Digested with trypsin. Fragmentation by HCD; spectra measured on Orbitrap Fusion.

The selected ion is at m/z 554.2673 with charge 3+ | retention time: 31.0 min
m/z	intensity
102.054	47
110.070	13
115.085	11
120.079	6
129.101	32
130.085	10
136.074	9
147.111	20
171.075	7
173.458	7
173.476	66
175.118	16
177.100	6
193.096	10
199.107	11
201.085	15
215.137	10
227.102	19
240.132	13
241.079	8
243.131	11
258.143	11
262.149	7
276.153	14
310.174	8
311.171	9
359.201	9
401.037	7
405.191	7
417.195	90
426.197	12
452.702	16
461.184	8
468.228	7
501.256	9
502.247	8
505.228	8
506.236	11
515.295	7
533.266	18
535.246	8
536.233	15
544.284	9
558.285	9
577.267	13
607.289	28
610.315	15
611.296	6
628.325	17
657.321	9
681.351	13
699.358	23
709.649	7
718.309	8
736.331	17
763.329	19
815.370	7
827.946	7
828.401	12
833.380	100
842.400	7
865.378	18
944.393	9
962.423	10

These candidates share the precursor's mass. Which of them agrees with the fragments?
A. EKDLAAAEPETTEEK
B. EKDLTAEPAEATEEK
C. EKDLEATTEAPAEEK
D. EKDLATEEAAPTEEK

(A)

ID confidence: confident, 99%
Assigned peaks: 102.054 (a1), 129.101 (y1-H2O), 130.085 (y1-NH3), 147.111 (y1), 199.107 (int EP-CO), 201.085 (int AE), 227.102 (int EP), 240.132 (b2-H2O), 258.143 (b2), 276.153 (y2), 405.191 (y3), 417.195 (y7^2+), 461.184 (int ETTE), 506.236 (y4), 607.289 (y5), 610.315 (b6-H2O), 611.296 (b6-NH3), 628.325 (b6), 681.351 (b7-H2O), 699.358 (b7), 736.331 (y6), 815.370 (y7-H2O), 828.401 (b8), 833.380 (y7), 962.423 (y8)